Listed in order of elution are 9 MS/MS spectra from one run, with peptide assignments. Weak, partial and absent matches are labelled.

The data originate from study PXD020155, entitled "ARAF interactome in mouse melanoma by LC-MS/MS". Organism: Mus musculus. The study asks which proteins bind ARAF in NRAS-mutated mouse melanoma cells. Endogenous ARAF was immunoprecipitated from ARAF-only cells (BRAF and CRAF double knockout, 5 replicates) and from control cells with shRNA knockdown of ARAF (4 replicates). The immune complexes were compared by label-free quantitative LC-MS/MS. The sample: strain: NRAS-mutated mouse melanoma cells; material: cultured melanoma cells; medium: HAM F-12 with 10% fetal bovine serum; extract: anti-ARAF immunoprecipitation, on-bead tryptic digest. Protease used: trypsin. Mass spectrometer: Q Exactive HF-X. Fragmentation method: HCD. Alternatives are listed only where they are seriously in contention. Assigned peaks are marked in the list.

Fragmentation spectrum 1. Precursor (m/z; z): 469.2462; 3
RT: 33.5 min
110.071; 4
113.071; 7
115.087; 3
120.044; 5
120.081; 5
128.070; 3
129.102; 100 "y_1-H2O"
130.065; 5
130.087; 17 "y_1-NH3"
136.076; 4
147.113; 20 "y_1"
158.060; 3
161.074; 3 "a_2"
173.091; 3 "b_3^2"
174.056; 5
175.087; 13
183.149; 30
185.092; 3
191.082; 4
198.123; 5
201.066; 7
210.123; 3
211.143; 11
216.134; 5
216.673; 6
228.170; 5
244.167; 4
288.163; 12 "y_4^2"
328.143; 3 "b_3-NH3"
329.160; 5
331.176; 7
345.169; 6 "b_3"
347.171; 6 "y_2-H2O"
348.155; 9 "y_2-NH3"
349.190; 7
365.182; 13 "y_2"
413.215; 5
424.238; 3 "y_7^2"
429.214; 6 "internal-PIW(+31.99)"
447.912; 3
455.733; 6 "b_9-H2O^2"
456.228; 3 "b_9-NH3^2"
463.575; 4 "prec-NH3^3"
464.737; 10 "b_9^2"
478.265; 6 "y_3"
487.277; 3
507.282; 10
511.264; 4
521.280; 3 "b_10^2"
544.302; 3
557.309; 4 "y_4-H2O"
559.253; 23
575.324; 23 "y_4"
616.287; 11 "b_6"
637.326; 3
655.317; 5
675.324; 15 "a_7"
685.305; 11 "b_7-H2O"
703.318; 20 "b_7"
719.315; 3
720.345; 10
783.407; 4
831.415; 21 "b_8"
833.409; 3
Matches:
- GMRVDGSKPIW(+31.99)K - 90%
Monoisotopic mass: 1404.7184 Da
Mass error: -1.1 ppm
Protein's organism: Mus musculus

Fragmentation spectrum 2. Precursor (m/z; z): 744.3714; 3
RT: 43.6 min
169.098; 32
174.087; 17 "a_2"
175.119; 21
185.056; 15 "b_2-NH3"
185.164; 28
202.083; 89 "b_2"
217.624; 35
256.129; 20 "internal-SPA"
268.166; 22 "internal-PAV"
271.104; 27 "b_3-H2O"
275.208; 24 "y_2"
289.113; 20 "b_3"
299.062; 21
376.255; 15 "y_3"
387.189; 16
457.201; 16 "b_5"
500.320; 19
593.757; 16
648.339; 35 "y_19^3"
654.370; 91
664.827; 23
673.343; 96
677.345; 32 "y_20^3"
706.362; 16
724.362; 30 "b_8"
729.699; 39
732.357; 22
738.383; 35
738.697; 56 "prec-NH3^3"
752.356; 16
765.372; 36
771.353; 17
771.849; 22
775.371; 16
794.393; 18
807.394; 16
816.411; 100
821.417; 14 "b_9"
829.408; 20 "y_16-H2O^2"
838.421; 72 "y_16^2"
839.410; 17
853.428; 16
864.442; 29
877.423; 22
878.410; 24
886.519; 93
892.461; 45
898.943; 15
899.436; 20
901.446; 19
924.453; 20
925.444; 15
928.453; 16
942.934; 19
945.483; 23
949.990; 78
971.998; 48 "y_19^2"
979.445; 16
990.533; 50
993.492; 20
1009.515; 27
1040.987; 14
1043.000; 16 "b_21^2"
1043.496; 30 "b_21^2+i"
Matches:
- NSSPAVPAPTPEGVQAVNTTKK with a calcium ion in place of two protons (+37.947 Da) (unlocalised) - 40%

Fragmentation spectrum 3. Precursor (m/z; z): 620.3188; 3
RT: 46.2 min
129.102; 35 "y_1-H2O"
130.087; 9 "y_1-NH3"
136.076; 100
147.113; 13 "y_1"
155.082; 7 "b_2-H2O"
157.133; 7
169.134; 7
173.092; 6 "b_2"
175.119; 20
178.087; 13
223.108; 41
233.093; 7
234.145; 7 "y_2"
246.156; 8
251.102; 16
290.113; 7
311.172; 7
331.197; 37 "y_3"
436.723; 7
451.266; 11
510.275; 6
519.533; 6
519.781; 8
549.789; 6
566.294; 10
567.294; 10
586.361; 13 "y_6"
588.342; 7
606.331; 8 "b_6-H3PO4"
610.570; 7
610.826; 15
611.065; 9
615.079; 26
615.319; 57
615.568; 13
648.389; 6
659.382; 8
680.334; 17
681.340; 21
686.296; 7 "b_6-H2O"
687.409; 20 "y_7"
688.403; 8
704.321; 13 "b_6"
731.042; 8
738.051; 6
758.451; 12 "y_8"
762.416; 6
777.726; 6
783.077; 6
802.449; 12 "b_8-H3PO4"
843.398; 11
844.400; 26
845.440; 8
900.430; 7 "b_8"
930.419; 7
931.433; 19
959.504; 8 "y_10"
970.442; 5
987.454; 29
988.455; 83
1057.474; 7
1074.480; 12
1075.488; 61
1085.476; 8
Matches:
- ATPRPT(+79.97)PVNSATAALPSK - 55%
- AT(+79.97)PRPTPVNSATAALPSK - 40%
The peaks do not settle the modification site.
Protein's organism: Mus musculus

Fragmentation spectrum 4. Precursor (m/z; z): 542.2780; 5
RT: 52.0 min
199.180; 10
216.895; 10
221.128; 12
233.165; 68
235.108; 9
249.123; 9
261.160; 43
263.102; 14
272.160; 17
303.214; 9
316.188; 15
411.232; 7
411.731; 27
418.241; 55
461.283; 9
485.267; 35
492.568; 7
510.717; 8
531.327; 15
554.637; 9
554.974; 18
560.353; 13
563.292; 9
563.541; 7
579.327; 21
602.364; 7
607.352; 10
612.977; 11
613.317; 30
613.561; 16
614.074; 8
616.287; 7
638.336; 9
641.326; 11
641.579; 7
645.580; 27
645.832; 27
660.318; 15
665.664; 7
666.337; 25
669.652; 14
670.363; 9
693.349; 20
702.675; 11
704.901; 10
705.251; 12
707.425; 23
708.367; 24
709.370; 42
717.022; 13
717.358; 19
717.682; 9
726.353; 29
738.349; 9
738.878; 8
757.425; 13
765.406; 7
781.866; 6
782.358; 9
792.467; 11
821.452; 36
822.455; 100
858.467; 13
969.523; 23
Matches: not identified

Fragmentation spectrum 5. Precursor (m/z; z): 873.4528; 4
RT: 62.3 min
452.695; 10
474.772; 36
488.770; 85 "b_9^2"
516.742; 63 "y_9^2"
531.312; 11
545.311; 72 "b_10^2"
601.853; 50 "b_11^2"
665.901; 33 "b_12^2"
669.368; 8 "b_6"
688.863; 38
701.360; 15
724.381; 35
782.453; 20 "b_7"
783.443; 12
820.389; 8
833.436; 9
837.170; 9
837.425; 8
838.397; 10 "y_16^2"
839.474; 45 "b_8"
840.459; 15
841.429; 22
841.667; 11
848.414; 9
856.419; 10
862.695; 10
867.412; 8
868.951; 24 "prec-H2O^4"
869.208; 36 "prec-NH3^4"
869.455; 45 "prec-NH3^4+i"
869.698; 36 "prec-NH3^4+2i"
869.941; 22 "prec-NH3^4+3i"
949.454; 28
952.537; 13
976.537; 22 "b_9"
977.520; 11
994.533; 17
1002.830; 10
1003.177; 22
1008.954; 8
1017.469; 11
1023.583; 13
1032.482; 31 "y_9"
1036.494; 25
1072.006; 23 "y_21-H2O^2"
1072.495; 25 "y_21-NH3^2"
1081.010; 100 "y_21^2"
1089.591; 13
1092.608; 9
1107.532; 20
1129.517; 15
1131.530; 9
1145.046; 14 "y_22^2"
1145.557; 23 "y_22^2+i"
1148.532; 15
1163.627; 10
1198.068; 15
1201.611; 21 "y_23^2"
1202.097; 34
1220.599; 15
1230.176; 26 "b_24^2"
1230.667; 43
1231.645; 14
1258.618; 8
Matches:
- RTSPQVLGHILKPGTTESGALSLDPSHIGDLQK and a calcium ion in place of two protons (+37.947 Da), position not fixed by the fragments - 40%

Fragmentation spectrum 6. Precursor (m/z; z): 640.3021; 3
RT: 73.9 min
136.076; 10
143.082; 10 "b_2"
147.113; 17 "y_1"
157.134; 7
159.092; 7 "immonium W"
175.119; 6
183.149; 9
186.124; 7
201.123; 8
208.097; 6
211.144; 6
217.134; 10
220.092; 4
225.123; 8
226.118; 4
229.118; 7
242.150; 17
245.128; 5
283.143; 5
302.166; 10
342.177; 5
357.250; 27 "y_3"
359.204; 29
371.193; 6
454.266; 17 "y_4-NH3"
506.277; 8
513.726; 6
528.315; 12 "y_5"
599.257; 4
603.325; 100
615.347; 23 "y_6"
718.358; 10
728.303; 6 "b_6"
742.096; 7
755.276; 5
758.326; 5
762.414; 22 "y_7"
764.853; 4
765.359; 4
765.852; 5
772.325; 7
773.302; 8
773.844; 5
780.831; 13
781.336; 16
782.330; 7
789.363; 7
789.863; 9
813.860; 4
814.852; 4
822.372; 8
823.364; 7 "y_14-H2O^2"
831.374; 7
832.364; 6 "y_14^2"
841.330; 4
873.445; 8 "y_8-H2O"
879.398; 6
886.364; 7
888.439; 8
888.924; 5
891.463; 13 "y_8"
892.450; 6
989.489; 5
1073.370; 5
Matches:
- AAIDWFDGKEFSGNPIK plus an aluminium ion in place of three protons (+23.958 Da), site not determined - 90%

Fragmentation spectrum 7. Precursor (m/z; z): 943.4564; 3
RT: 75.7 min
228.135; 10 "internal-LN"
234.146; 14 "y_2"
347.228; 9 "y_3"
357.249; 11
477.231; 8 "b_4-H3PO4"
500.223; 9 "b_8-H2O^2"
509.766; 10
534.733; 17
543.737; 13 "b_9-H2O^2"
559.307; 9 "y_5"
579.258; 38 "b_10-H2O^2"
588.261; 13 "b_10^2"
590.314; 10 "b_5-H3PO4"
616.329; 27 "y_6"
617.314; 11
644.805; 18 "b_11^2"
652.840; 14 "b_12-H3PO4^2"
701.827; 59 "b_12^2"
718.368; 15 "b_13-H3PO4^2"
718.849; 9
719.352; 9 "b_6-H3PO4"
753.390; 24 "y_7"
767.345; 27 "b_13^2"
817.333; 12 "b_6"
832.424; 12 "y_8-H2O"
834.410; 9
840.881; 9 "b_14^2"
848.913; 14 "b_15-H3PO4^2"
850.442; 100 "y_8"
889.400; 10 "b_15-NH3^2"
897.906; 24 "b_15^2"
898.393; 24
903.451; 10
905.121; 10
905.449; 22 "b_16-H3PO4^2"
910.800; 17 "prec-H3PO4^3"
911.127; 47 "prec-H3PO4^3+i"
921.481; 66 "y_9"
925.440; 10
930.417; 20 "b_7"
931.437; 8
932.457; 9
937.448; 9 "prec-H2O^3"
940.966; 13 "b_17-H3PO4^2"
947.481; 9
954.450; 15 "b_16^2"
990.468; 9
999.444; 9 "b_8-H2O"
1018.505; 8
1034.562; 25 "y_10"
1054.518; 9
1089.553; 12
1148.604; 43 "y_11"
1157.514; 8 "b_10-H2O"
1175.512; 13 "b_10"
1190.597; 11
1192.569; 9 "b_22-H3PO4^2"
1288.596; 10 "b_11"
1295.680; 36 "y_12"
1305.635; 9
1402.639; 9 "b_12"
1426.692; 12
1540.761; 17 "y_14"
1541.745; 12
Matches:
- NRHS(+79.97)LEISSALNMFNIAPHGPDISK - 98%
Monoisotopic mass: 2827.3477 Da
Mass error: -0.1 ppm
Protein's organism: Mus musculus

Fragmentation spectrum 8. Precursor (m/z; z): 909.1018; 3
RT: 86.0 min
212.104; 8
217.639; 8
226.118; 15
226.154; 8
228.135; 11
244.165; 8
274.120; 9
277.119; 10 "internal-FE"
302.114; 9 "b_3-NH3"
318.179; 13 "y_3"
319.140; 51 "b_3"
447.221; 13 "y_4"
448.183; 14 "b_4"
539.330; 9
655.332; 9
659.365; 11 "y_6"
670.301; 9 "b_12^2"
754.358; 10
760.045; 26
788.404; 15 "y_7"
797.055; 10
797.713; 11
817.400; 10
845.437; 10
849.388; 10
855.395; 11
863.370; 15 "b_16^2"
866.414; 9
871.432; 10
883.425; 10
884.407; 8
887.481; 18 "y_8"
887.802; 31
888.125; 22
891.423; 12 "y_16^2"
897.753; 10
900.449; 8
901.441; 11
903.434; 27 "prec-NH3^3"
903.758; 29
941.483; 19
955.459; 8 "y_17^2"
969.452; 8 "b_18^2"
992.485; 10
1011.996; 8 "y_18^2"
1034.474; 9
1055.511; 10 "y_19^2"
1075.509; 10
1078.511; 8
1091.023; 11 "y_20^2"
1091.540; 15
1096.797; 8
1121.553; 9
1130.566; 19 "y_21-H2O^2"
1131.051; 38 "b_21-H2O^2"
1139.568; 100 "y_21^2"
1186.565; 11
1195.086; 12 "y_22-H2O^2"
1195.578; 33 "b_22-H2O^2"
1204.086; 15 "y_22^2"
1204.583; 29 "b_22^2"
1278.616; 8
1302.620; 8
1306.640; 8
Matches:
- NGFEPASLKEEVGEEAIVELVENGK + a calcium ion in place of two protons (+37.947 Da) (site open) - 90%
Protein's organism: Mus musculus

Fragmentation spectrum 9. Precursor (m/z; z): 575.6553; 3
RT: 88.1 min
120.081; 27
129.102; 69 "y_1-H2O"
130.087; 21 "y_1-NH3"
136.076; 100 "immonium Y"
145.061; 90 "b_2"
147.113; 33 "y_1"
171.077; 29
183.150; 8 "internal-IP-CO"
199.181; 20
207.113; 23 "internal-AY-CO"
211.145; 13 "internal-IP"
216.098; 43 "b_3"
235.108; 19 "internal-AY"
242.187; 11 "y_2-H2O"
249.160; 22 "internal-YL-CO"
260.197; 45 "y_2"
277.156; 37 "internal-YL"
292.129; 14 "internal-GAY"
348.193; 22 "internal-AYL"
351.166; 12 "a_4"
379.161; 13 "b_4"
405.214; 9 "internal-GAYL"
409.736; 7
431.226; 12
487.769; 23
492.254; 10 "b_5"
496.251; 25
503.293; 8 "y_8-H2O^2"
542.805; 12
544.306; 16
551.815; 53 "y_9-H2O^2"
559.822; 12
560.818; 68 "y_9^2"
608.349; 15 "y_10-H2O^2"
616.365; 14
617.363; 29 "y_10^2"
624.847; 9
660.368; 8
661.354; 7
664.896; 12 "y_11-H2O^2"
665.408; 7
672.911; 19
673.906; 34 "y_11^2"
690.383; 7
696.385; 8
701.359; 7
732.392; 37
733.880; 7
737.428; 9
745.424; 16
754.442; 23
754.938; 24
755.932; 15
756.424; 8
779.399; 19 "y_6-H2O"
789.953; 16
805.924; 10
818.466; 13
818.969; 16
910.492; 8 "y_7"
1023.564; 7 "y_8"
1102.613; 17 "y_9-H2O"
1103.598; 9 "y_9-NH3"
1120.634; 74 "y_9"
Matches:
- SGAYLIPLLERLDLK with an aluminium ion in place of three protons (+23.958 Da); the site is not settled - 90%
Protein's organism: Mus musculus